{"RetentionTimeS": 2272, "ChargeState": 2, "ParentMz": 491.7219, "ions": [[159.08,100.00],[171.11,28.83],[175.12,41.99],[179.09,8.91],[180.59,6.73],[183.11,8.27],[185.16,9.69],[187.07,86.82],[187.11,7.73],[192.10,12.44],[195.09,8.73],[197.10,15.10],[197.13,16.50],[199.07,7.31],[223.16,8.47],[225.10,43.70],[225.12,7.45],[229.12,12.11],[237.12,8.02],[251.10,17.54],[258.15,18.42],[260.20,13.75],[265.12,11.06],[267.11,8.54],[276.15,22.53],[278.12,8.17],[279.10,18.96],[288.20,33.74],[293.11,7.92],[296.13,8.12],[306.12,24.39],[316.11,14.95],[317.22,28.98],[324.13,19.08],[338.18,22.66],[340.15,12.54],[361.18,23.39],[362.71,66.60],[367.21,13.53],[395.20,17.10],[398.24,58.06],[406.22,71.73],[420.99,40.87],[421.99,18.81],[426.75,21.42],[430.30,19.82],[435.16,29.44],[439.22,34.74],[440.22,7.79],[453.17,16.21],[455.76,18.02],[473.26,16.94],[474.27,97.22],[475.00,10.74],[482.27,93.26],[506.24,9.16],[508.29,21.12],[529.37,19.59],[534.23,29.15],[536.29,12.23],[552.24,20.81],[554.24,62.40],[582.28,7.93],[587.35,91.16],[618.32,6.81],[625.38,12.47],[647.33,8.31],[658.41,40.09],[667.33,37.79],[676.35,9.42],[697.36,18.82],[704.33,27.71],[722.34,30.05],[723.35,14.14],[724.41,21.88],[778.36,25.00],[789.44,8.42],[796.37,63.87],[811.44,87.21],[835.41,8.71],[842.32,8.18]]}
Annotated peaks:
y2 276.15
y3 439.22
y4 554.24
y5 667.33
y6 796.37
b2 187.07
b3 316.11
y2-H2O 258.15
y6-H2O 778.36
a2 159.08
Ranked matches:
#1 GEEIDYEK 0.99
PTMs: none; Molecular formula: C42H63N9O18; Theoretical neutral mass: 981.4291 Da; Mass error: +0.1 ppm; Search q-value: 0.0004; Residues the ladder does not order: G1-E2, E7-K8
Probable co-eluting peptide: EGHEVIGIK (2+, m/z 491.27): y2 260.20, y3 317.22, b3 324.13, y4 430.30, b4 453.17, y5 529.37, b5 552.24, y6 658.41, b7 722.34

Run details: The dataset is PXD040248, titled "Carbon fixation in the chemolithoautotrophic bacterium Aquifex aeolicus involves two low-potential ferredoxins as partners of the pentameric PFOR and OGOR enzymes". The sample analysed here came from Aquifex aeolicus. Sample conditions: strain: VF5; material: cells; medium: SME mineral medium with thiosulfate under H2/CO2; time: late exponential phase; extract: total protein extract (5% SDS), S-Trap digestion. Proteins were digested with trypsin. Acquisition: HCD on Q Exactive.